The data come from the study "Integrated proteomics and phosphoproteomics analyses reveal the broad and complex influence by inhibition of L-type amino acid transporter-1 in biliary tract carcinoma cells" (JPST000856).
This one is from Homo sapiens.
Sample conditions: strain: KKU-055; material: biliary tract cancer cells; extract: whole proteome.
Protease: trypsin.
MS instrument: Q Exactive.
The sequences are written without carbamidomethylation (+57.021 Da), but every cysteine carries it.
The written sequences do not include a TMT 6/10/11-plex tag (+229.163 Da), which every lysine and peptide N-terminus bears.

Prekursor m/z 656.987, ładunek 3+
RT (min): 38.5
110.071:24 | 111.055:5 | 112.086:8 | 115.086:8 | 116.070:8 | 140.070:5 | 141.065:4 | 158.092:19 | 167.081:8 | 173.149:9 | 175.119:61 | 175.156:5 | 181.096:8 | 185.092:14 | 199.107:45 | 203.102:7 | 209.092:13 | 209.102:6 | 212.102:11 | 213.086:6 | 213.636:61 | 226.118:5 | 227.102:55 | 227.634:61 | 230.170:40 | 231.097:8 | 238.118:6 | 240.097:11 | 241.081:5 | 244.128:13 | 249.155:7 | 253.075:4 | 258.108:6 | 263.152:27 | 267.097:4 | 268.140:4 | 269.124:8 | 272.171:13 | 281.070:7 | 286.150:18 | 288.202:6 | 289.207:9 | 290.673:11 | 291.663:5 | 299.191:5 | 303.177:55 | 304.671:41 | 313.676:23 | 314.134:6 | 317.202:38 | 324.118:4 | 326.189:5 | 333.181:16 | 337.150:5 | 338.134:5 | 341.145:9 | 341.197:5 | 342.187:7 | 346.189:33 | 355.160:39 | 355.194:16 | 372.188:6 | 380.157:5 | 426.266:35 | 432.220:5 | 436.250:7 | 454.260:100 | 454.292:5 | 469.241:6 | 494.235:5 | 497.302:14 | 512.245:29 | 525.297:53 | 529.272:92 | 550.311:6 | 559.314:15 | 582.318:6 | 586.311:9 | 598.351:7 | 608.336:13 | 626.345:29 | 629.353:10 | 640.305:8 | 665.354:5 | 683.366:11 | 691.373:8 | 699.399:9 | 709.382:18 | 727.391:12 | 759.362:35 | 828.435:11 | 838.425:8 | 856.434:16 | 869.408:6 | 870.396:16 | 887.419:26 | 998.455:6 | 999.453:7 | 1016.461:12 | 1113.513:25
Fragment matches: y1+ at 175.119 | y2+ at 303.177 | y3+ at 432.220 | y4+ at 529.272 | y6+ at 759.362 | y7+ at 887.419 | y8+ at 1016.461 | y9+ at 1113.513 | b1+ at 317.202 | b2+ at 454.260 | b2++ at 227.634 | b3+ at 525.297 | b3++ at 263.152 | b4+ at 626.345 | b4++ at 313.676 | b5+ at 727.391 | b6+ at 856.434 | y1-NH3+ at 158.092 | y2-NH3+ at 286.150 | y4-NH3+ at 512.245 | y5-H2O+ at 640.305 | y7-H2O+ at 869.408 | y7-NH3+ at 870.396 | y8-H2O+ at 998.455 | b2-H2O+ at 436.250 | b4-H2O+ at 608.336 | b4-H2O++ at 304.671 | b5-H2O+ at 709.382 | b5-H2O++ at 355.194 | b6-H2O+ at 838.425 | a1+ at 289.207 | a2+ at 426.266 | a3+ at 497.302 | a4+ at 598.351 | a5+ at 699.399 | a6+ at 828.435 | internal TT-H2O at 185.092 | internal EP-CO at 199.107 | internal TT at 203.102 | internal EP-H2O at 209.092 | internal HA at 209.102 | internal TE-H2O at 213.086 | internal EP at 227.102 | internal TE at 231.097 | internal EQ-H2O at 240.097 | internal EQ at 258.108 | internal PEQ-H2O at 337.150 | internal PEQ at 355.160 | H immonium at 110.071 | R-NH3 immonium at 112.086 | cleaved tag at 230.170 | y8-H2O+ M+1 at 999.453
ID: SHATTEPEQTEPEQR
Confidence: very strong
Other contenders: nothing close
Modifications: only the fixed ones; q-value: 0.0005; Residues whose order the peaks leave open: T10-E11